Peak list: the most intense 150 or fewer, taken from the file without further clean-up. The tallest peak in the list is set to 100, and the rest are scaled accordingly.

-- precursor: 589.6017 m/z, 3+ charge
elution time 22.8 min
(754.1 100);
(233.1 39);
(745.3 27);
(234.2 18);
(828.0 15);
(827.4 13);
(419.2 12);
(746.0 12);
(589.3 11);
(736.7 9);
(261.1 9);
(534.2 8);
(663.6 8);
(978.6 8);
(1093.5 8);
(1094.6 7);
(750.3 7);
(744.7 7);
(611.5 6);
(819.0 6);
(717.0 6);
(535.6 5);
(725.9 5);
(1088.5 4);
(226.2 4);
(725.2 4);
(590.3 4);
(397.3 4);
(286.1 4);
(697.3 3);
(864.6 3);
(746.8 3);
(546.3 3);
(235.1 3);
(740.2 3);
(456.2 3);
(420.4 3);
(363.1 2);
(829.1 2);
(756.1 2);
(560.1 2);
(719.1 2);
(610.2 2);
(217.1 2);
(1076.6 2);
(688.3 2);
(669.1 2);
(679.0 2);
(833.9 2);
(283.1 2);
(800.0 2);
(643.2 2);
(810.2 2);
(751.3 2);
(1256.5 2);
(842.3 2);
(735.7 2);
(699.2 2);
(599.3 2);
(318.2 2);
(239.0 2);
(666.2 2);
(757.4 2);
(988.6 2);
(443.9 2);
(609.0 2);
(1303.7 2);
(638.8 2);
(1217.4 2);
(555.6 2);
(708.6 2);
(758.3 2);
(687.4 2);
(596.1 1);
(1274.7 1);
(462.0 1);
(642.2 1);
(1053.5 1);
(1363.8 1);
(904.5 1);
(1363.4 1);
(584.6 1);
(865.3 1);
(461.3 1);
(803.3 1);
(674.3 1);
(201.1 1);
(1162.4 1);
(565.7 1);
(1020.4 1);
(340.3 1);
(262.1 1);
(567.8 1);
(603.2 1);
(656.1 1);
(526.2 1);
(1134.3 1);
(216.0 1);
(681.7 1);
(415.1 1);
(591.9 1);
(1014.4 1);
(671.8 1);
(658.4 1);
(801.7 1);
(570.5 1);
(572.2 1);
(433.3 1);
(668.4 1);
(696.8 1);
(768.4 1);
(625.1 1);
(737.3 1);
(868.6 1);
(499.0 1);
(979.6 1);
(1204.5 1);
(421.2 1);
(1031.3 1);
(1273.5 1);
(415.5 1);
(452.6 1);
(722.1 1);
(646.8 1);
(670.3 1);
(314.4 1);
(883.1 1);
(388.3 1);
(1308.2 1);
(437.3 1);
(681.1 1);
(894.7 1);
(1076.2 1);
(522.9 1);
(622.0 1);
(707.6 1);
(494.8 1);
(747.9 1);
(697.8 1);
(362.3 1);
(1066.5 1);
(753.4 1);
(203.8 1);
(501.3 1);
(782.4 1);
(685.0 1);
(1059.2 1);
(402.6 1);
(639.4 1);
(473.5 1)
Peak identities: y2+ +SK 234.2, y4+ +GQ 419.2, y5+ +D 534.2, y7+ +SE 750.3, y9+ +NN 978.6, y10+ +D 1093.5, y11++ +K 611.5, y13++ +GN 697.3, y14++ +G 725.2, y15++ +G 754.1, y16++ +F 827.4, b2+ +LF 261.1, b6+ 546.3, y2-NH3+ 217.1, a2+ 233.1, y15-NH3++ or y15-H2O++ 745.3, y4+ iso1 420.4, y7+ iso1 751.3, y9+ iso1 979.6
Potential peptides:
#1 LFGGGNKDNNSEDGQSK | firm, 99%
Modified residues: none
Molecular formula: C71H111N23O30
Calculated monoisotopic mass: 1765.7867 Da
Explained intensity: 49%
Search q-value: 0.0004
Protein match: Nucleoid-associated protein At2g24020, chloroplastic (STIC2, O82230)
Order not fixed by the main ion series: G5-N6, S11-E12, G14-Q15, S16-K17

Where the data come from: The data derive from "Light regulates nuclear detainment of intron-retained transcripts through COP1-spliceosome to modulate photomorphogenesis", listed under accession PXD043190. This one is from Arabidopsis thaliana. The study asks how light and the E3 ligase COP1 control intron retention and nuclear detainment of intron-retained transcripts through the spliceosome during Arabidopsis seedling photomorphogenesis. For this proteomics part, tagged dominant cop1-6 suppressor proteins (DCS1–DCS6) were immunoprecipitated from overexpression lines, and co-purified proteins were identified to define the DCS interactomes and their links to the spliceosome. Conditions of this sample: genotype: DCS6 overexpression (YFP tag); treatment: immunoprecipitation bait DCS6 (YFP tag). Protease used: trypsin. The instrument in this experiment was Orbitrap Fusion; ions were fragmented by HCD. Fragments were measured at unit resolution, so match them within 0.5 m/z.